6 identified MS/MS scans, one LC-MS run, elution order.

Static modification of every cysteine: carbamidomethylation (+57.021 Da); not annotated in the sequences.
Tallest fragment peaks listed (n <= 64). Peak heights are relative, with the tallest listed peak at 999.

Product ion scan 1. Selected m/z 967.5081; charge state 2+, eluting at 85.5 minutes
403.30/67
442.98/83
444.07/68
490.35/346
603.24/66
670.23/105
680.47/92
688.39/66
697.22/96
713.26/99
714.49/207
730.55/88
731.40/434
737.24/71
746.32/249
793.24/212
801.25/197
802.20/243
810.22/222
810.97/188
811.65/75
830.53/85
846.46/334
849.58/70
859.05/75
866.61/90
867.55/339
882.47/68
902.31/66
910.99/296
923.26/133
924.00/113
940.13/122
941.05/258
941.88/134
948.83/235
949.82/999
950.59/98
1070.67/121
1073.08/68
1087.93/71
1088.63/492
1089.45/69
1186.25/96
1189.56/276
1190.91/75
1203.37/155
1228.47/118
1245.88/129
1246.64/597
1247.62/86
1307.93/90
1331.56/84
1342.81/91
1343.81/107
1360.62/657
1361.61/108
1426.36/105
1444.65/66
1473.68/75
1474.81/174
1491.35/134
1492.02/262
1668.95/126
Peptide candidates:
1. ISIEMNGTLEDQLSHLK[+6.0201], 99%
PTMs: a heavy SILAC label on K17 | Molecular formula: C76[13C]6H138N22O29S | Precursor mass error: +4.9 ppm | Matched intensity: 49%
Fragment matches:
403.30/67 "y3"
442.98/83 "b4"
444.07/68 "unknown"
490.35/346 "y4"
603.24/66 "y5"
670.23/105 "b6-H2O"
680.47/92 "unknown"
688.39/66 "b6"
697.22/96 "unknown"
713.26/99 "unknown"
714.49/207 "y6-NH3"
730.55/88 "unknown"
731.40/434 "y6"
737.24/71 "unknown"
746.32/249 "y13^2+"
793.24/212 "unknown"
801.25/197 "unknown"
802.20/243 "unknown"
810.22/222 "unknown"
810.97/188 "unknown"
811.65/75 "unknown"
830.53/85 "unknown"
846.46/334 "y7 or b8"
849.58/70 "unknown"
859.05/75 "unknown"
866.61/90 "unknown"
867.55/339 "y15^2+"
882.47/68 "unknown"
902.31/66 "unknown"
910.99/296 "y16^2+"
923.26/133 "unknown"
924.00/113 "unknown"
940.13/122 "unknown"
941.05/258 "unknown"
941.88/134 "unknown"
948.83/235 "unknown"
949.82/999 "unknown"
950.59/98 "unknown"
1070.67/121 "y9-H2O or b10-H2O"
1073.08/68 "unknown"
1087.93/71 "unknown"
1088.63/492 "y9"
1089.45/69 "y9 isotope"
1186.25/96 "unknown"
1189.56/276 "y10"
1190.91/75 "unknown"
1203.37/155 "b11"
1228.47/118 "unknown"
1245.88/129 "unknown"
1246.64/597 "y11"
1247.62/86 "y11 isotope"
1307.93/90 "unknown"
1331.56/84 "b12"
1342.81/91 "unknown"
1343.81/107 "unknown"
1360.62/657 "y12"
1361.61/108 "y12 isotope"
1426.36/105 "unknown"
1444.65/66 "b13"
1473.68/75 "y13-H2O"
1474.81/174 "unknown"
1491.35/134 "unknown"
1492.02/262 "unknown"
1668.95/126 "b15"

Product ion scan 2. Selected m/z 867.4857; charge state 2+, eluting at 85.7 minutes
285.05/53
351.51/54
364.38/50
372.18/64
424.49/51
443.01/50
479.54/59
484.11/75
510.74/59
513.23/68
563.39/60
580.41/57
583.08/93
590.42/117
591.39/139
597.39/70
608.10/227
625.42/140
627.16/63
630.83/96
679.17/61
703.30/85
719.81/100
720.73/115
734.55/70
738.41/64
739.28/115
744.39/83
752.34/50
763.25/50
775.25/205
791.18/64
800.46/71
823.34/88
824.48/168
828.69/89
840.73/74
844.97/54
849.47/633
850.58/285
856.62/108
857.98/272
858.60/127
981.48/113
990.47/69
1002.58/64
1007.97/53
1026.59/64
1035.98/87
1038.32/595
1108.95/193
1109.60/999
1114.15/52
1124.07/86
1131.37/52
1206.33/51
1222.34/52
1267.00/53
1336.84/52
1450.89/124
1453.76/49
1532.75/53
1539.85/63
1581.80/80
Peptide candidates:
1. LAVNNIAGIEEVNMIK[+6.0201], 99%
PTMs: a heavy SILAC label on K16 | Molecular formula: C69[13C]6H130N20O24S | Precursor mass error: +4.6 ppm | Matched intensity: 45%
Fragment matches:
285.05/53 "unknown"
351.51/54 "unknown"
364.38/50 "unknown"
372.18/64 "unknown"
424.49/51 "unknown"
443.01/50 "unknown"
479.54/59 "unknown"
484.11/75 "unknown"
510.74/59 "unknown"
513.23/68 "unknown"
563.39/60 "unknown"
580.41/57 "unknown"
583.08/93 "unknown"
590.42/117 "unknown"
591.39/139 "unknown"
597.39/70 "a6"
608.10/227 "unknown"
625.42/140 "b6"
627.16/63 "unknown"
630.83/96 "unknown"
679.17/61 "b7-NH3"
703.30/85 "unknown"
719.81/100 "unknown"
720.73/115 "unknown"
734.55/70 "unknown"
738.41/64 "unknown"
739.28/115 "y6"
744.39/83 "unknown"
752.34/50 "unknown"
763.25/50 "unknown"
775.25/205 "unknown"
791.18/64 "unknown"
800.46/71 "unknown"
823.34/88 "unknown"
824.48/168 "unknown"
828.69/89 "unknown"
840.73/74 "unknown"
844.97/54 "unknown"
849.47/633 "b9-NH3"
850.58/285 "b9-NH3 isotope"
856.62/108 "unknown"
857.98/272 "unknown"
858.60/127 "prec-H2O^2+"
981.48/113 "y8"
990.47/69 "unknown"
1002.58/64 "unknown"
1007.97/53 "unknown"
1026.59/64 "unknown"
1035.98/87 "unknown"
1038.32/595 "y9"
1108.95/193 "unknown"
1109.60/999 "y10"
1114.15/52 "unknown"
1124.07/86 "unknown"
1131.37/52 "unknown"
1206.33/51 "unknown"
1222.34/52 "unknown"
1267.00/53 "unknown"
1336.84/52 "y12"
1450.89/124 "y13"
1453.76/49 "unknown"
1532.75/53 "y14-NH3"
1539.85/63 "unknown"
1581.80/80 "b15"

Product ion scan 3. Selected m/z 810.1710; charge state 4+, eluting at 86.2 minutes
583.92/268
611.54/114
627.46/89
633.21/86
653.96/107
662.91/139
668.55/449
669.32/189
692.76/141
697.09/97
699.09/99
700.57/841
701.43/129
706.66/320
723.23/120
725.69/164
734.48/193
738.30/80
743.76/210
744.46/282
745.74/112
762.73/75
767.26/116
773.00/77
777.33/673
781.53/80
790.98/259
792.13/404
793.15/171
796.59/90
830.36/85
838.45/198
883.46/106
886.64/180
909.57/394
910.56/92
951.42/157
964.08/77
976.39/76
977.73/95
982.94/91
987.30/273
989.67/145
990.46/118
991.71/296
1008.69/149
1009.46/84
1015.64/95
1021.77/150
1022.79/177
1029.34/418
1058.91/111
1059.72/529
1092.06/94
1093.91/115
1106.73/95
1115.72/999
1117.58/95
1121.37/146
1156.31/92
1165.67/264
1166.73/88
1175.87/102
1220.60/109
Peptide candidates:
1. TAVIDHHNYDVSDLGQHTLIVADTENLLK[+6.0201], 99%
PTMs: a heavy SILAC label on K29 | Molecular formula: C135[13C]6H223N39O48 | Precursor mass error: +4.3 ppm | Matched intensity: 37%
Fragment matches:
583.92/268 "unknown"
611.54/114 "unknown"
627.46/89 "unknown"
633.21/86 "unknown"
653.96/107 "unknown"
662.91/139 "unknown"
668.55/449 "y12^2+ or b18^3+"
669.32/189 "unknown"
692.76/141 "unknown"
697.09/97 "unknown"
699.09/99 "unknown"
700.57/841 "unknown"
701.43/129 "unknown"
706.66/320 "b19^3+"
723.23/120 "unknown"
725.69/164 "unknown"
734.48/193 "b13^2+"
738.30/80 "unknown"
743.76/210 "unknown"
744.46/282 "unknown"
745.74/112 "unknown"
762.73/75 "unknown"
767.26/116 "unknown"
773.00/77 "unknown"
777.33/673 "b21^3+"
781.53/80 "unknown"
790.98/259 "b14^2+"
792.13/404 "unknown"
793.15/171 "unknown"
796.59/90 "unknown"
830.36/85 "unknown"
838.45/198 "y7"
883.46/106 "b16^2+"
886.64/180 "unknown"
909.57/394 "y8"
910.56/92 "y8 isotope"
951.42/157 "unknown"
964.08/77 "unknown"
976.39/76 "unknown"
977.73/95 "unknown"
982.94/91 "unknown"
987.30/273 "y18^2+"
989.67/145 "unknown"
990.46/118 "unknown"
991.71/296 "unknown"
1008.69/149 "y9"
1009.46/84 "unknown"
1015.64/95 "unknown"
1021.77/150 "unknown"
1022.79/177 "unknown"
1029.34/418 "b28^3+"
1058.91/111 "unknown"
1059.72/529 "unknown"
1092.06/94 "unknown"
1093.91/115 "unknown"
1106.73/95 "unknown"
1115.72/999 "b20^2+"
1117.58/95 "unknown"
1121.37/146 "unknown"
1156.31/92 "unknown"
1165.67/264 "unknown"
1166.73/88 "unknown"
1175.87/102 "y21^2+"
1220.60/109 "unknown"

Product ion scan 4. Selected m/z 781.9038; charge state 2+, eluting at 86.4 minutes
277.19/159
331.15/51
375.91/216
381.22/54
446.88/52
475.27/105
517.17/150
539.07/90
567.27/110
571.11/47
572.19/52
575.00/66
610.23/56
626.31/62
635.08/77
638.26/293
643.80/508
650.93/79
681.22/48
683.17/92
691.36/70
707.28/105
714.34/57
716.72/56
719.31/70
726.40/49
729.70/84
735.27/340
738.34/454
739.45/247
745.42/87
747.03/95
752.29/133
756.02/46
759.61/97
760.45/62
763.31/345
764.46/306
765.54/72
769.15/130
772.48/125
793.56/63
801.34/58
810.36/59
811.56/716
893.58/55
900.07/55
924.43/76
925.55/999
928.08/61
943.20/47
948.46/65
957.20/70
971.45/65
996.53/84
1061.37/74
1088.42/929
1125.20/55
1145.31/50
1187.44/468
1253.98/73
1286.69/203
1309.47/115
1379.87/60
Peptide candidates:
1. YLVVYNPFEQER[+6.0201], 99%
PTMs: a heavy SILAC label on R12 | Molecular formula: C67[13C]6H105N17O21 | Precursor mass error: +3.7 ppm | Matched intensity: 54%
Fragment matches:
277.19/159 "b2"
331.15/51 "unknown"
375.91/216 "b3"
381.22/54 "unknown"
446.88/52 "unknown"
475.27/105 "b4"
517.17/150 "unknown"
539.07/90 "unknown"
567.27/110 "y4"
571.11/47 "unknown"
572.19/52 "unknown"
575.00/66 "unknown"
610.23/56 "a5"
626.31/62 "unknown"
635.08/77 "unknown"
638.26/293 "b5"
643.80/508 "y10^2+"
650.93/79 "unknown"
681.22/48 "unknown"
683.17/92 "unknown"
691.36/70 "unknown"
707.28/105 "unknown"
714.34/57 "y5"
716.72/56 "unknown"
719.31/70 "unknown"
726.40/49 "unknown"
729.70/84 "unknown"
735.27/340 "b6-NH3"
738.34/454 "unknown"
739.45/247 "unknown"
745.42/87 "unknown"
747.03/95 "unknown"
752.29/133 "b6"
756.02/46 "unknown"
759.61/97 "unknown"
760.45/62 "unknown"
763.31/345 "unknown"
764.46/306 "unknown"
765.54/72 "unknown"
769.15/130 "unknown"
772.48/125 "unknown"
793.56/63 "unknown"
801.34/58 "unknown"
810.36/59 "unknown"
811.56/716 "y6"
893.58/55 "unknown"
900.07/55 "unknown"
924.43/76 "unknown"
925.55/999 "y7"
928.08/61 "unknown"
943.20/47 "unknown"
948.46/65 "unknown"
957.20/70 "unknown"
971.45/65 "unknown"
996.53/84 "b8"
1061.37/74 "unknown"
1088.42/929 "y8"
1125.20/55 "unknown"
1145.31/50 "unknown"
1187.44/468 "y9"
1253.98/73 "unknown"
1286.69/203 "y10"
1309.47/115 "unknown"
1379.87/60 "unknown"

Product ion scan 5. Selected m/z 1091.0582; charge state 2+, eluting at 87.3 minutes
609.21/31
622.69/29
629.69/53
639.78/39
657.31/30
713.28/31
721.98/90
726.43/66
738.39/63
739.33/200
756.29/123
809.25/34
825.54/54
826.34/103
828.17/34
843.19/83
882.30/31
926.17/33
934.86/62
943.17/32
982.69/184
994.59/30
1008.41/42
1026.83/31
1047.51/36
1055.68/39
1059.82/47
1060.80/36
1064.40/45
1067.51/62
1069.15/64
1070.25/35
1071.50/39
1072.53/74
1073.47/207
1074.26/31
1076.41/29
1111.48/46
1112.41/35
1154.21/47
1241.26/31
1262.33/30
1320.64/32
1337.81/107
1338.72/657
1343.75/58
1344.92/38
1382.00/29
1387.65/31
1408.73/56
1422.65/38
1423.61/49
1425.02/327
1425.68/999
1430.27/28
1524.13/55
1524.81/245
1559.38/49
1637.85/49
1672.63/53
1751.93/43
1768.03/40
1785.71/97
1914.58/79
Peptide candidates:
1. AMLNNLVSPSSGQMELLENK[+6.0201], 99%
PTMs: a heavy SILAC label on K20 | Molecular formula: C85[13C]6H155N25O32S2 | Precursor mass error: +4.8 ppm | Matched intensity: 54%
Fragment matches:
609.21/31 "unknown"
622.69/29 "unknown"
629.69/53 "unknown"
639.78/39 "unknown"
657.31/30 "b6"
713.28/31 "y13^2+"
721.98/90 "unknown"
726.43/66 "unknown"
738.39/63 "b7-H2O"
739.33/200 "b7-NH3"
756.29/123 "b7"
809.25/34 "unknown"
825.54/54 "b8-H2O"
826.34/103 "b8-NH3"
828.17/34 "unknown"
843.19/83 "b8"
882.30/31 "y7"
926.17/33 "unknown"
934.86/62 "unknown"
943.17/32 "unknown"
982.69/184 "unknown"
994.59/30 "unknown"
1008.41/42 "unknown"
1026.83/31 "unknown"
1047.51/36 "unknown"
1055.68/39 "y19^2+"
1059.82/47 "unknown"
1060.80/36 "unknown"
1064.40/45 "unknown"
1067.51/62 "y9"
1069.15/64 "unknown"
1070.25/35 "unknown"
1071.50/39 "unknown"
1072.53/74 "unknown"
1073.47/207 "unknown"
1074.26/31 "unknown"
1076.41/29 "unknown"
1111.48/46 "unknown"
1112.41/35 "unknown"
1154.21/47 "unknown"
1241.26/31 "unknown"
1262.33/30 "unknown"
1320.64/32 "y12-H2O"
1337.81/107 "unknown"
1338.72/657 "y12"
1343.75/58 "unknown"
1344.92/38 "unknown"
1382.00/29 "unknown"
1387.65/31 "unknown"
1408.73/56 "y13-NH3"
1422.65/38 "unknown"
1423.61/49 "unknown"
1425.02/327 "unknown"
1425.68/999 "y13"
1430.27/28 "unknown"
1524.13/55 "unknown"
1524.81/245 "y14"
1559.38/49 "unknown"
1637.85/49 "y15"
1672.63/53 "b16"
1751.93/43 "y16"
1768.03/40 "unknown"
1785.71/97 "b17"
1914.58/79 "unknown"

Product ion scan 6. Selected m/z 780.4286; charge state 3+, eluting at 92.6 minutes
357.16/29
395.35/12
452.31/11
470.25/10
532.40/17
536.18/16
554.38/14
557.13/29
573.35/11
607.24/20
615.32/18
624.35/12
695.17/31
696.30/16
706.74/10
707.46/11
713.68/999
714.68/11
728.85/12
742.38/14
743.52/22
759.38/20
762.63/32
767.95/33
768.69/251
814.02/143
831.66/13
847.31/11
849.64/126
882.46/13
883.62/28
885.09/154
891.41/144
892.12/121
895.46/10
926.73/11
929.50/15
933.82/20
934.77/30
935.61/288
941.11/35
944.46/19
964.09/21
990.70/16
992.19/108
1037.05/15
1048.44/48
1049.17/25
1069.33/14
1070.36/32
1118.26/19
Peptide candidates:
1. QDLLTAAPASEIAEGLNLHTIR[+6.0201], 90%
PTMs: a heavy SILAC label on R22 | Molecular formula: C95[13C]6H169N29O34 | Precursor mass error: +2.2 ppm | Matched intensity: 62%
Fragment matches:
357.16/29 "b3"
395.35/12 "unknown"
452.31/11 "unknown"
470.25/10 "unknown"
532.40/17 "unknown"
536.18/16 "unknown"
554.38/14 "unknown"
557.13/29 "unknown"
573.35/11 "unknown"
607.24/20 "unknown"
615.32/18 "unknown"
624.35/12 "unknown"
695.17/31 "unknown"
696.30/16 "unknown"
706.74/10 "unknown"
707.46/11 "unknown"
713.68/999 "b7"
714.68/11 "b7 isotope"
728.85/12 "unknown"
742.38/14 "unknown"
743.52/22 "unknown"
759.38/20 "y6"
762.63/32 "unknown"
767.95/33 "unknown"
768.69/251 "unknown"
814.02/143 "y15^2+"
831.66/13 "unknown"
847.31/11 "unknown"
849.64/126 "y16^2+"
882.46/13 "unknown"
883.62/28 "unknown"
885.09/154 "y17^2+"
891.41/144 "unknown"
892.12/121 "unknown"
895.46/10 "unknown"
926.73/11 "unknown"
929.50/15 "unknown"
933.82/20 "unknown"
934.77/30 "unknown"
935.61/288 "y18^2+"
941.11/35 "unknown"
944.46/19 "unknown"
964.09/21 "b19-H2O^2+"
990.70/16 "unknown"
992.19/108 "y19^2+"
1037.05/15 "unknown"
1048.44/48 "y20^2+"
1049.17/25 "unknown"
1069.33/14 "unknown"
1070.36/32 "unknown"
1118.26/19 "unknown"

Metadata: Sample origin: Mus musculus. The sample: strain: TtT/GF; material: cultured cells; silac mix: vehicle (light) and SB431542 TGFβ receptor I inhibitor (heavy); fraction: fraction 5. Digestion enzyme: trypsin. Spectra were acquired on LTQ Orbitrap. Low-resolution MS/MS; allow 0.5 m/z on fragment masses.